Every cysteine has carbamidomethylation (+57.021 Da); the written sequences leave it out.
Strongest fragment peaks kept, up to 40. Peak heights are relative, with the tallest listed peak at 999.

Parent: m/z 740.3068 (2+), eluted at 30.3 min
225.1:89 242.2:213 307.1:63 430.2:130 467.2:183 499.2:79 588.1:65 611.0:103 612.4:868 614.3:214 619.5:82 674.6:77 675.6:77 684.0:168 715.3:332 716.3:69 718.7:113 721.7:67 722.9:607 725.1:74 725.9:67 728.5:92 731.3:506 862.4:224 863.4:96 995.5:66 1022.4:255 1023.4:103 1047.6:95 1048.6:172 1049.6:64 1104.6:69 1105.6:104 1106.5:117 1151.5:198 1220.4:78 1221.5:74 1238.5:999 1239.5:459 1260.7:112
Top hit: LQSECFTFCCK [high, 99%]
PTMs: only the fixed ones | Precursor mass error: -0.1 ppm | Source protein: Mitochondrial import inner membrane translocase subunit (Tb07.22O10.130, Q57XQ4) | Measured neutral mass: 1478.599 Da
What each peak is:
225.1: b2-NH3
242.2: b2
307.1: y2
430.2: a4
467.2: y3
614.3: y4
684.0: y10(2+)
715.3: y5
716.3: y5 13C
731.3: prec-H2O(2+)
862.4: y6
863.4: y6 13C
995.5: b8-H2O
1022.4: y7
1023.4: y7 13C
1151.5: y8
1220.4: y9-H2O
1238.5: y9
1239.5: y9 13C

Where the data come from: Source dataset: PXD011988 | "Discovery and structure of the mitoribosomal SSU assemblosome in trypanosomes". The sample was sourced from Trypanosoma brucei brucei TREU927. Experimental condition: strain: TREU927; material: affinity-purified mitoribosomal small subunit assembly intermediate. Proteins were cut into peptides with trypsin. Spectrometer: LTQ Orbitrap Elite. Fragment m/z values are accurate only to about 0.5.